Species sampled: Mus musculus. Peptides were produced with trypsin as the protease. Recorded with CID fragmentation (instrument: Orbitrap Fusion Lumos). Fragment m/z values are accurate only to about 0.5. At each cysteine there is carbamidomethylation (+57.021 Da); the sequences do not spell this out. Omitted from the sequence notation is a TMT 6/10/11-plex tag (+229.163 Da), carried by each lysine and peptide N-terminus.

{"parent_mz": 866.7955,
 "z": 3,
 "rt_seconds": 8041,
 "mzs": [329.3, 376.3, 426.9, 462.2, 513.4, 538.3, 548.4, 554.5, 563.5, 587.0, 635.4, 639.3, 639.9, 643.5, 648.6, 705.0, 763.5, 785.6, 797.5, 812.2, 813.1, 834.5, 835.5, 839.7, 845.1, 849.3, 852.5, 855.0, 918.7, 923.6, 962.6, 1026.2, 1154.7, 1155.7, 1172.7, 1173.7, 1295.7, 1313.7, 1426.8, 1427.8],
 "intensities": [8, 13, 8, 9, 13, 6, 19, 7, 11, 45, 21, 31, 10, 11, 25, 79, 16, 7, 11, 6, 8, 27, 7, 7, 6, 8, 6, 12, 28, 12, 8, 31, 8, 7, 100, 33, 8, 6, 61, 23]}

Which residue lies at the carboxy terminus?
K = lysine.

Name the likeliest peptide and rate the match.
VPSPGNAASDSTLPLQAQSGDK (confidence 99%)

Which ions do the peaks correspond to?
376.3: y1
548.4: y3
635.4: y4
763.5: y5
834.5: y6
962.6: y7
538.3: y8²⁺
1172.7: y9
587.0: y9²⁺
643.5: y10²⁺
329.3: b1
513.4: b3
852.5: b7
426.9: b7²⁺
923.6: b8
462.2: b8²⁺
563.5: b10²⁺
1313.7: b12
1426.8: b13
918.7: b17²⁺
1026.2: b19²⁺
1154.7: y9-H2O
1295.7: b12-H2O
648.6: b12-H2O²⁺
705.0: b13-H2O²⁺
1173.7: y9 M+1
1427.8: b13 M+1

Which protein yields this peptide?
Nesprin-2 (Syne2, Q6ZWQ0), residues 4417 to 4438.

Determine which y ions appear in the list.
y1, y3, y4, y5, y6, y7, y8, y9 and y10.

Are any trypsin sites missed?
No missed sites.